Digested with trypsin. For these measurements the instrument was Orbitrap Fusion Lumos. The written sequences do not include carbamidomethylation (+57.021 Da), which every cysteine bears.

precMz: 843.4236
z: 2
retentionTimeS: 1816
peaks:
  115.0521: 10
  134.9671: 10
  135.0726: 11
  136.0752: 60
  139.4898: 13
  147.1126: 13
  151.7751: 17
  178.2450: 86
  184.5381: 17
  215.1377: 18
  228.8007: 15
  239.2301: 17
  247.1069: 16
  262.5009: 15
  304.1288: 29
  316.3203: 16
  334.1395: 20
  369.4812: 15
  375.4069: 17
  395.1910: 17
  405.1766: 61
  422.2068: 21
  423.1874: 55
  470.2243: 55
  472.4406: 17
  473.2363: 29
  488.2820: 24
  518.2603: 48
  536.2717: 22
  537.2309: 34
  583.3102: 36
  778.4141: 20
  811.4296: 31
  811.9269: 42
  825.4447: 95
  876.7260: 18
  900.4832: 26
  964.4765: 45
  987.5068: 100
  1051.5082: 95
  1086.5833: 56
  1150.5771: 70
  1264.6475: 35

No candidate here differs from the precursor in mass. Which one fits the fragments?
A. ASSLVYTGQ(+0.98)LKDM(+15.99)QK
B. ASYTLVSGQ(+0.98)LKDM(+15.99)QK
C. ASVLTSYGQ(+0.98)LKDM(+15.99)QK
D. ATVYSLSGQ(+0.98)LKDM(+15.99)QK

Answer: B

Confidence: 98%
Fragment matches: {"136.0752": "Y immonium", "147.1126": "y1", "215.1377": "internal TL", "304.1288": "b3-H2O", "395.1910": "a4", "405.1766": "b4-H2O", "422.2068": "y3", "423.1874": "b4", "473.2363": "y4-CH4SO", "518.2603": "b5-H2O", "536.2717": "b5", "537.2309": "y4", "778.4141": "y6", "811.4296": "precursor-CH4SO++", "811.9269": "precursor-CH4SO++ M+1", "900.4832": "y8-CH4SO", "964.4765": "y8", "987.5068": "y9-CH4SO", "1051.5082": "y9", "1086.5833": "y10-CH4SO", "1150.5771": "y10", "1264.6475": "b12"}